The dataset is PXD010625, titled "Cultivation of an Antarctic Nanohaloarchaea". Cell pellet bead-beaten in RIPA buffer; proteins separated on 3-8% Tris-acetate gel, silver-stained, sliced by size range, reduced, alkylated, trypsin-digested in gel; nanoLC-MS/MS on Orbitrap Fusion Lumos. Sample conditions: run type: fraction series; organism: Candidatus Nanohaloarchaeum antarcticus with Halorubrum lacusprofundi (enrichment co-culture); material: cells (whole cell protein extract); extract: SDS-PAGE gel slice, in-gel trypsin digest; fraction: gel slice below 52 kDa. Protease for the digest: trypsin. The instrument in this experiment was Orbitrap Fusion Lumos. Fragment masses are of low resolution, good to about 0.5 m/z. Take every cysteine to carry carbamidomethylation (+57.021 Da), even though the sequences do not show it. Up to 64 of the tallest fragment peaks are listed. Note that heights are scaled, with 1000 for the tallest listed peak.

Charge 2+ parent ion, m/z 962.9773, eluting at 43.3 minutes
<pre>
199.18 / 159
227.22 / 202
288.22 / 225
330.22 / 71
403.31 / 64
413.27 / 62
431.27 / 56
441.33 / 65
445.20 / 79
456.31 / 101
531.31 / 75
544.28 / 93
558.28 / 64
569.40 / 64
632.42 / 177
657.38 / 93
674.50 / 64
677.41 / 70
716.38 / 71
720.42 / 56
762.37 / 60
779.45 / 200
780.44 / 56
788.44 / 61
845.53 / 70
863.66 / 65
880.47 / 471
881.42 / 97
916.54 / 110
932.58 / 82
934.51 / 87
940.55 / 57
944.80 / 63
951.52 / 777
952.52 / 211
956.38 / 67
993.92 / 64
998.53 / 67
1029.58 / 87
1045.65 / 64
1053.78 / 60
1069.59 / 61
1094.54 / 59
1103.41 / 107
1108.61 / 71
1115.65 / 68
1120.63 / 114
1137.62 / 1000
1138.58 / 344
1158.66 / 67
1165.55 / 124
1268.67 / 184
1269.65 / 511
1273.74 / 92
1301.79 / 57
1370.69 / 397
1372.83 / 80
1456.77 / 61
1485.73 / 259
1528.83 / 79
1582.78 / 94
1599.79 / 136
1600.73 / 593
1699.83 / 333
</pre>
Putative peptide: LLVDDTMWATFTQDLR (confidence 99%)
Chemical formula: C86H133N21O27S
Bond coverage: 12 of 15
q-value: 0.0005
Measured neutral mass: 1923.940 Da
Order not shown by the fragments: D5-T6, L15-R16
Fragment ions: 288.22 -> y2 | 403.31 -> y3 | 531.31 -> y4 | 632.42 -> y5 | 779.45 -> y6 | 880.47 -> y7 | 951.52 -> y8 | 1137.62 -> y9 | 569.40 -> y9^2 | 1268.67 -> y10 | 1599.79 -> y13 | 227.22 -> b2 | 441.33 -> b4 | 657.38 -> b6 | 788.44 -> b7 | 1045.65 -> b9 | 762.37 -> y6-NH3 | 934.51 -> y8-NH3 | 1120.63 -> y9-NH3 | 1582.78 -> y13-NH3 | 956.38 -> b8-H2O | 199.18 -> a2 | 413.27 -> a4 | 780.44 -> y6 M+1 | 881.42 -> y7 M+1 | 952.52 -> y8 M+1 | 1138.58 -> y9 M+1